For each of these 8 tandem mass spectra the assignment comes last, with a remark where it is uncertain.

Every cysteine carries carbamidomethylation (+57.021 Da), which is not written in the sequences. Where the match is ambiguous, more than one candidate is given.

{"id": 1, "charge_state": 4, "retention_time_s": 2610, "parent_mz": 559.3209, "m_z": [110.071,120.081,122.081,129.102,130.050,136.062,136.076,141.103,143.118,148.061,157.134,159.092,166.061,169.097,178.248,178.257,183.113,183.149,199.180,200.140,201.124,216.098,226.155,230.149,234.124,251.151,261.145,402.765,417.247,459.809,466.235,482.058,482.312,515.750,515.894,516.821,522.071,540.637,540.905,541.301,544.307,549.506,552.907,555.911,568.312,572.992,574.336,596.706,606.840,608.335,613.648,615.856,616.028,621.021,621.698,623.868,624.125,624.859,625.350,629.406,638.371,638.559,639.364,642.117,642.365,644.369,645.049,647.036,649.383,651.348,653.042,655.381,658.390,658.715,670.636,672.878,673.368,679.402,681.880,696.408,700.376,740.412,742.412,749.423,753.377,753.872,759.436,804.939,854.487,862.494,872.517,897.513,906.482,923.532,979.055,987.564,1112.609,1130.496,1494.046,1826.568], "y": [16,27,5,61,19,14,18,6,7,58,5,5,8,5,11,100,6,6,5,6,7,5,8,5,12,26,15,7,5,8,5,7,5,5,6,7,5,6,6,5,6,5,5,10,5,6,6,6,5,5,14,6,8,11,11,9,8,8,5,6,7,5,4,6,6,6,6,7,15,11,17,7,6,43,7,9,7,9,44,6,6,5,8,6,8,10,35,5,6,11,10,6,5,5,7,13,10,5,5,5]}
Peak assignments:
- imm. H, 110.07
- y1-H2O, 130.05
- y1, 148.06
- b2, 251.15
- y2, 261.15
- b7^2+, 402.77
- b9^2+, 516.82
- y9^2+, 544.31
- b10^2+, 574.34
- b11-H2O^2+, 615.86
- b16^3+, 616.03
- b11^2+, 624.86
- y5, 658.39
- b17^3+, 658.72
- b12-H2O^2+, 672.88
- b12-NH3^2+, 673.37
- b12^2+, 681.88
- b18^3+, 696.41
- y6-NH3, 742.41
- y6, 759.44
- y7, 872.52
- b16^2+, 923.53
- b17-NH3^2+, 979.06
- b17^2+, 987.56
Top candidate: IHGLRKVIDDTNITRLQLE (99%)
Protein: Keratin, type I cytoskeletal 18 (KRT18, P05783)
Position in protein: 182-200
Protein's organism: Homo sapiens
Cleavage: one end was not made by the enzyme

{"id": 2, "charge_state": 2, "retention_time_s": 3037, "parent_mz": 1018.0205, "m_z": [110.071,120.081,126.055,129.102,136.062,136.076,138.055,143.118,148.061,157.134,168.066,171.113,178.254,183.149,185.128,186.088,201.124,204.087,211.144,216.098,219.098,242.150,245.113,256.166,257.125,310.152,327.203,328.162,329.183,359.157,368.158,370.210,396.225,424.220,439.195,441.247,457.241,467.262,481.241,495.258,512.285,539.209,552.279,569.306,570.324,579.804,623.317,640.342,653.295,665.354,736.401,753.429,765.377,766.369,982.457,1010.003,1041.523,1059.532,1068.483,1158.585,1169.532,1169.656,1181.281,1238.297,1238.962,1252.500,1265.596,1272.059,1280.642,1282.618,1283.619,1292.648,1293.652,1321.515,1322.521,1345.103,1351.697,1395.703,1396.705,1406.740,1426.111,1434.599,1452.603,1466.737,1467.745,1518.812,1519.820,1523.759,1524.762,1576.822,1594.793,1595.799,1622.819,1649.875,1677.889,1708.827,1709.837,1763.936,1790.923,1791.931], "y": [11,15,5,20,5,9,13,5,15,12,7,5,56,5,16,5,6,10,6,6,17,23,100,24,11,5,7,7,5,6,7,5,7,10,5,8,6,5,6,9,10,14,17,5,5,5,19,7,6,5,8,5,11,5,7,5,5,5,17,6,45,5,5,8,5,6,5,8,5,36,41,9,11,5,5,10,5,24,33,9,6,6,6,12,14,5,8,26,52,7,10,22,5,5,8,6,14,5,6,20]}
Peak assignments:
- internal-LG-CO, 143.12
- y1, 148.06
- a2, 157.13
- internal-LG, 171.11
- b2, 185.13
- internal-AN, 186.09
- internal-TN, 216.10
- internal-GAL, 242.15
- y2, 245.11
- b3, 256.17
- internal-AAN, 257.13
- b4, 327.20
- internal-AANA, 328.16
- y3, 359.16
- internal-LAAN, 370.21
- b5-NH3, 424.22
- b5, 441.25
- b6-NH3, 495.26
- b6, 512.29
- b7-NH3, 552.28
- b7, 569.31
- b8-NH3, 623.32
- b8, 640.34
- b9-NH3, 736.40
- b9, 753.43
- y10, 1068.48
- y11, 1169.53
- y12-NH3, 1265.60
- y12, 1282.62
- y12 13C, 1283.62
- b14, 1292.65
- b14 13C, 1293.65
- y13, 1395.70
- y13 13C, 1396.71
- y14, 1466.74
- y14 13C, 1467.75
- b16, 1518.81
- b16 13C, 1519.82
- y15, 1523.76
- y16, 1594.79
- y17, 1708.83
- b19, 1790.92
Top candidate: ALAANAGALITSTDILGTNPE with a sodium ion in place of a proton (+21.982 Da) (unlocalised) (90%)
Protein: E3 ubiquitin-protein ligase ZFP91 (ZFP91, Q96JP5)
Position in protein: 461-481
Protein's organism: Homo sapiens

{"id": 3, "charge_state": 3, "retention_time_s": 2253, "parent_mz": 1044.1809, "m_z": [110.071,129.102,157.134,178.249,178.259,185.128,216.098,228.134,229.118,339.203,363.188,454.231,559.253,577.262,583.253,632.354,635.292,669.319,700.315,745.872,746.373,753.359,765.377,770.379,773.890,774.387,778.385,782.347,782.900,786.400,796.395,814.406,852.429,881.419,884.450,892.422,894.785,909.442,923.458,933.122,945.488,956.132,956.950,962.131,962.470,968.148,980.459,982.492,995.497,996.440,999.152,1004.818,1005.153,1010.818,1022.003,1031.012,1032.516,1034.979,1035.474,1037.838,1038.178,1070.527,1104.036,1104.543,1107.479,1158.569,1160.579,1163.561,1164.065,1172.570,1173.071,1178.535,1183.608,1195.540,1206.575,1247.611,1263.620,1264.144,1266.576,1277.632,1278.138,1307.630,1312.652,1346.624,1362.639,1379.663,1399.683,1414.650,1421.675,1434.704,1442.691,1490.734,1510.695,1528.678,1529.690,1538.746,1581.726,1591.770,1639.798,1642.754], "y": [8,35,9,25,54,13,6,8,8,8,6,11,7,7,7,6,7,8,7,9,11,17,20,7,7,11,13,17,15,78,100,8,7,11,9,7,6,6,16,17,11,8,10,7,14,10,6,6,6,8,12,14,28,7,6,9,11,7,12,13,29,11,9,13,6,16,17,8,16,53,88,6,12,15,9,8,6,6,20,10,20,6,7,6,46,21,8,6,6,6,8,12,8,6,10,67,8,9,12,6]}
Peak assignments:
- imm. H, 110.07
- a2, 157.13
- b2, 185.13
- internal-SQ, 216.10
- y2-H2O, 228.13
- y2-NH3, 229.12
- internal-PLGA, 339.20
- internal-PLGAD, 454.23
- b6, 632.35
- b15^2+, 745.87
- b15^2+ 13C, 746.37
- internal-PEELFH, 753.36
- y8, 786.40
- b16^2+, 796.40
- y16^2+, 884.45
- b18^2+, 909.44
- y9, 923.46
- b10, 945.49
- b11, 1032.52
- prec-H2O^3+, 1037.84
- prec-NH3^3+, 1038.18
- y10, 1070.53
- b21^2+, 1104.04
- b21^2+ 13C, 1104.54
- b12, 1160.58
- b22-H2O^2+, 1163.56
- b22-NH3^2+, 1164.07
- b22^2+, 1172.57
- b22^2+ 13C, 1173.07
- y11, 1183.61
- b13, 1247.61
- b24^2+, 1277.63
- b24^2+ 13C, 1278.14
- y12, 1312.65
- b14, 1362.64
- b28^2+, 1442.69
- b15, 1490.73
- y14, 1538.75
- b16, 1591.77
- y15, 1639.80
Top candidate: IASGFRQGGASQSDKTPEELFHPLGADSQV selected as M+1 (99%)
Protein: Solute carrier family 2, facilitated glucose transporter member 1 (SLC2A1, P11166)
Position in protein: 463-492
Protein's organism: Homo sapiens

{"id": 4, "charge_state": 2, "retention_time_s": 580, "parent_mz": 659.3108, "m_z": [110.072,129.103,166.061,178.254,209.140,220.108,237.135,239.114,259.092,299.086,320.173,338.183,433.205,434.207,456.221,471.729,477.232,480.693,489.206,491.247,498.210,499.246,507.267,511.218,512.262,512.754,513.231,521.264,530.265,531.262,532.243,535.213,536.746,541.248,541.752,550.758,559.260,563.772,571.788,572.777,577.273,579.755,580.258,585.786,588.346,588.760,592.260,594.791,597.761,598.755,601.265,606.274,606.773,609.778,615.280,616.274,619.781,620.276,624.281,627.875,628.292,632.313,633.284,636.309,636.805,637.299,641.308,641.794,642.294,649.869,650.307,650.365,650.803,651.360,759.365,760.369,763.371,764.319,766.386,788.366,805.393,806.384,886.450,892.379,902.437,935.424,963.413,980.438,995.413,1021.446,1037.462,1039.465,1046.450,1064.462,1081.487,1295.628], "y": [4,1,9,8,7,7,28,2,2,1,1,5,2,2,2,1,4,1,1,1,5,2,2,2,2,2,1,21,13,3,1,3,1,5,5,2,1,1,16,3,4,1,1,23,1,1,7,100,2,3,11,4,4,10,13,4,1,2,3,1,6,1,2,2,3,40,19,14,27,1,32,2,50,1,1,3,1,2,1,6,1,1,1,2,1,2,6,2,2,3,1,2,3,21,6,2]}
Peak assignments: no assignments
Top candidate: no confident match

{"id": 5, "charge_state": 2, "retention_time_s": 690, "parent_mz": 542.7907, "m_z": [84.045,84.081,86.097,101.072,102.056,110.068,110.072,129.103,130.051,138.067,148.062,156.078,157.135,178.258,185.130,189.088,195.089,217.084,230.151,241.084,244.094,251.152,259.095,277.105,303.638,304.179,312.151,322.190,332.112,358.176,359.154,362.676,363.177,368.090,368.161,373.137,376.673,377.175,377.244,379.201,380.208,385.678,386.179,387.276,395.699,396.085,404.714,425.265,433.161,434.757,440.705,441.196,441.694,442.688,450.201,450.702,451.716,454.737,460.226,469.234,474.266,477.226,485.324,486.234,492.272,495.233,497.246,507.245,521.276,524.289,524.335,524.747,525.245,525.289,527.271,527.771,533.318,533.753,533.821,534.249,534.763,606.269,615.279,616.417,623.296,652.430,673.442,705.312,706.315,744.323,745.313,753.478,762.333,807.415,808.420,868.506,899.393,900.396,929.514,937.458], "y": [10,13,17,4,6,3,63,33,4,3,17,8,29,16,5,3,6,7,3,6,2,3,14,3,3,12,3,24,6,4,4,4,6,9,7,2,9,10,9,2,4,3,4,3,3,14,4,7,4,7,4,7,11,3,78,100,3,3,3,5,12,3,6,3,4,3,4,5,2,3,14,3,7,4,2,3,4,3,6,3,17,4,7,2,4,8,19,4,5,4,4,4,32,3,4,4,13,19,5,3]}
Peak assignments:
- imm. K-NH3, 84.08
- imm. L/I, 86.10
- imm. H, 110.07
- y1-H2O, 138.07
- y1, 156.08
- a2, 189.09
- b2, 217.08
- b3, 332.11
- y6^2+, 377.24
- y3, 425.27
- b4, 433.16
- y7^2+, 434.76
- y8^2+, 492.27
- y4, 524.34
- y5, 652.43
- y6, 753.48
- y7, 868.51
- b8, 929.51
Top candidate: TN[Deamidated]DTKVLRH (98%)
Protein: Keratin, type I cytoskeletal 18 (KRT18, P05783)
Position in protein: 422-430
Protein's organism: Homo sapiens

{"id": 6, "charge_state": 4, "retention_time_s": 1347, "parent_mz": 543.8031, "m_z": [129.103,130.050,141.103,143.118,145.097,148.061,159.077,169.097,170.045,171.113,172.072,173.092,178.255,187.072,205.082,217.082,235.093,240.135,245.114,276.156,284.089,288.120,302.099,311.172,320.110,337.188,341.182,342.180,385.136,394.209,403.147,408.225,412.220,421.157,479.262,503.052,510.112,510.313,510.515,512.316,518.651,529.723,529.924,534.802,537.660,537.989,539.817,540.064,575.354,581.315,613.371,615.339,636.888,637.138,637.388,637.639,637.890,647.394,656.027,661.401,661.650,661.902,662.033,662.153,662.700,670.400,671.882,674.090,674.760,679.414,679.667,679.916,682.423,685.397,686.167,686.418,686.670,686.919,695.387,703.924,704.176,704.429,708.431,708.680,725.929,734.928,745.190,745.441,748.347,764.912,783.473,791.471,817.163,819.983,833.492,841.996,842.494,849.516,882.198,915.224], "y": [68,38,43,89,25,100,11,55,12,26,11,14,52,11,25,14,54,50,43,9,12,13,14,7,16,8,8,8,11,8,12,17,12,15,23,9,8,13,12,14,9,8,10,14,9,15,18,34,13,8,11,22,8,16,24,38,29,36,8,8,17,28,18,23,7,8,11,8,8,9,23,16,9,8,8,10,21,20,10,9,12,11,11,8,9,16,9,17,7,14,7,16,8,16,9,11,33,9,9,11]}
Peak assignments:
- y1-H2O, 130.05
- a2, 143.12
- y1, 148.06
- b2, 171.11
- y2-H2O, 187.07
- y2, 205.08
- y3-H2O, 302.10
- y3, 320.11
- b4, 342.18
- y4-H2O, 403.15
- y4, 421.16
- b11-NH3^2+, 539.82
- b7, 682.42
- b8, 783.47
- b16^2+, 819.98
Top candidate: AVGNIKVTKSPQKSTVLTN[Deamidated]GE (90%)
Protein: ATP-dependent RNA helicase DDX18 (DDX18, Q9NVP1)
Position in protein: 77-97
Protein's organism: Homo sapiens

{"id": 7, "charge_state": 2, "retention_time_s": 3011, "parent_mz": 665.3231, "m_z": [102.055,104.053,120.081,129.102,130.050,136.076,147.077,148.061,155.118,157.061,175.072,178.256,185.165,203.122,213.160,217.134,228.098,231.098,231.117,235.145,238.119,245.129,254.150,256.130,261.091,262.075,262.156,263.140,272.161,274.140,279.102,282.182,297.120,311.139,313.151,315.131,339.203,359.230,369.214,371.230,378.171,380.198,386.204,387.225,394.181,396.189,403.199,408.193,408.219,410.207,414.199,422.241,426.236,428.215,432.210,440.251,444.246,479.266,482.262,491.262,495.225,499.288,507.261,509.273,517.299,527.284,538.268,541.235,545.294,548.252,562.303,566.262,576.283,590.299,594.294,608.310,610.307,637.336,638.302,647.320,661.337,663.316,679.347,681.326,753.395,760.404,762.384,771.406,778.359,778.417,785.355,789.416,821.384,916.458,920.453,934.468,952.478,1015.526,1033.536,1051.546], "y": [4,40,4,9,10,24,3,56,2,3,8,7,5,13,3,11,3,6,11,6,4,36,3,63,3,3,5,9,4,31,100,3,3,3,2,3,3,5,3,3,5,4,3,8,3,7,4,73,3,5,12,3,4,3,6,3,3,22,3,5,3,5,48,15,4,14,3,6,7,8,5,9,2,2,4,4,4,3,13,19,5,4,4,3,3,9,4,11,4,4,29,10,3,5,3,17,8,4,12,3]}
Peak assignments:
- imm. E, 102.06
- imm. M, 104.05
- imm. F, 120.08
- y1-H2O, 130.05
- imm. Y, 136.08
- a2, 147.08
- y1, 148.06
- b2-H2O, 157.06
- b2, 175.07
- internal-VI-CO, 185.17
- internal-VM-CO, 203.12
- internal-VI, 213.16
- internal-PF-CO, 217.13
- internal-VM, 231.12
- internal-YV-CO, 235.15
- internal-PF, 245.13
- internal-IGT-H2O, 254.15
- b3-H2O, 256.13
- y2-H2O, 261.09
- internal-YV, 263.14
- internal-IGT, 272.16
- b3, 274.14
- y2, 279.10
- internal-FY, 311.14
- a4, 359.23
- b4-H2O, 369.21
- internal-VIGT, 371.23
- y3, 378.17
- b4, 387.23
- internal-YVM, 394.18
- internal-GTPF, 403.20
- internal-PFY, 408.19
- internal-FYV, 410.21
- b5-H2O, 426.24
- b5, 444.25
- internal-PFYV, 507.26
- a6, 517.30
- b6-H2O, 527.28
- y4, 541.24
- b6, 545.29
- internal-PFYVM, 638.30
- b8-H2O, 771.41
- y6, 785.36
- b8, 789.42
- b9-H2O, 934.47
- b9, 952.48
- b10-H2O, 1033.54
- b10, 1051.55
Top candidate: SSVIGTPFYVME (99%)
Protein: Acyl-CoA dehydrogenase family member 10 (ACAD10, Q6JQN1)
Position in protein: 353-364
Protein's organism: Homo sapiens
Cleavage: one end was not made by the enzyme

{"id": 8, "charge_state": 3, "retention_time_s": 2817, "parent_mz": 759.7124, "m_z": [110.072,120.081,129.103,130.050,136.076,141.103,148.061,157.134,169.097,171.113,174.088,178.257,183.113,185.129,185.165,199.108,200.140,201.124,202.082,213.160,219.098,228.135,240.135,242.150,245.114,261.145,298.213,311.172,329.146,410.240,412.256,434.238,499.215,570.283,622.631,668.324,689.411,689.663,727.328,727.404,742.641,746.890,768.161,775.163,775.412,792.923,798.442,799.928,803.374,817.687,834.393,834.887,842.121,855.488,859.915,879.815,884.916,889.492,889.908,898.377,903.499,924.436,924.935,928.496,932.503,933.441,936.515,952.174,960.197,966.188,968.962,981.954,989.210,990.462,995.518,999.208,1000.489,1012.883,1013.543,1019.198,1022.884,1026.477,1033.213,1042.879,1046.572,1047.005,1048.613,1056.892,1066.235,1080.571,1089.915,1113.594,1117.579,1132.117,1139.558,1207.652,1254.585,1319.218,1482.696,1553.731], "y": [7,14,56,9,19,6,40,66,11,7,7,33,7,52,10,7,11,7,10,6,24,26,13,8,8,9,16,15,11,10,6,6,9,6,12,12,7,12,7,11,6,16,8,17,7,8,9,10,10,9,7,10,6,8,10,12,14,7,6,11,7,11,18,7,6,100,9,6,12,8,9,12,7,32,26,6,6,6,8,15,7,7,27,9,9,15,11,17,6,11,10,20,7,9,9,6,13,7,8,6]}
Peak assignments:
- y1-H2O, 130.05
- y1, 148.06
- a2, 157.13
- b2, 185.13
- y2, 261.15
- b3, 298.21
- b4, 412.26
- internal-PTNAD, 499.22
- y10^2+, 570.28
- y15^2+, 834.39
- y16^2+, 884.92
- y8, 898.38
- y17-H2O^2+, 924.44
- y17-NH3^2+, 924.94
- y17^2+, 933.44
- y18-NH3^2+, 981.95
- y18^2+, 990.46
- b19-NH3^2+, 1000.49
- y9, 1026.48
- y19^2+, 1047.01
- y10, 1139.56
- y11, 1254.59
- y13, 1482.70
- y14, 1553.73
Top candidate: AIINPTNADIDLKDDLGNTLE plus a sodium ion in place of a proton (+21.982 Da), site not determined (90%)
Protein: Isoform 2 of Core histone macro-H2A.1 (MACROH2A1, O75367-1)
Position in protein: 214-234
Protein's organism: Homo sapiens

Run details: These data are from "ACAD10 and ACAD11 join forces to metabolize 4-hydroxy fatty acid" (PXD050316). The sample is from Homo sapiens. The sample: material: cell lysate affinity pull-down; extract: anti-HA pull-down. Peptides were produced with Glu-C as the protease. The mass spectrometer used was Orbitrap Fusion Lumos, with HCD as the fragmentation method.